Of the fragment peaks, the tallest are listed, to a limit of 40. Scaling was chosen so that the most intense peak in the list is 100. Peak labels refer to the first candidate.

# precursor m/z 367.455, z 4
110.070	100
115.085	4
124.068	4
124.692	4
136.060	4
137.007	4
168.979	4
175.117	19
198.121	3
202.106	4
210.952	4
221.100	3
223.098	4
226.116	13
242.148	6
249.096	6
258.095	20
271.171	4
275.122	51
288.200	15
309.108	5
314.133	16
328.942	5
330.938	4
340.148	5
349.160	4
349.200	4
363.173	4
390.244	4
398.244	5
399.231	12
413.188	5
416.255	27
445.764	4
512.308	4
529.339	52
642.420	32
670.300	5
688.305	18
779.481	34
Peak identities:
110.070 immonium H
175.117 y_1
198.121 int PQ-28
223.098 b_4-18^2+
226.116 int PQ
242.148 int LQ
271.171 y_2-17
275.122 b_2
288.200 y_2
363.173 int PQH
390.244 y_6^2+
398.244 y_3-18
399.231 y_3-17
413.188 b_7^2+
416.255 y_3
445.764 y_7-17^2+
512.308 y_4-17
529.339 y_4
642.420 y_5
670.300 b_6-18
688.305 b_6
779.481 y_6
Top hit: HHTSPQHLLQIR (high)
Mods: none
Chemical formula: C64H103N23O17
Theoretical neutral mass: 1465.7902 Da
Explained intensity: 80%
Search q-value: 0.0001
Measured neutral mass: 1465.791 Da
Residues the ladder does not order: T3-Q6

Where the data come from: The study's record names Macaca mulatta and Rattus norvegicus. The digestion used trypsin. These spectra were measured on Q Exactive.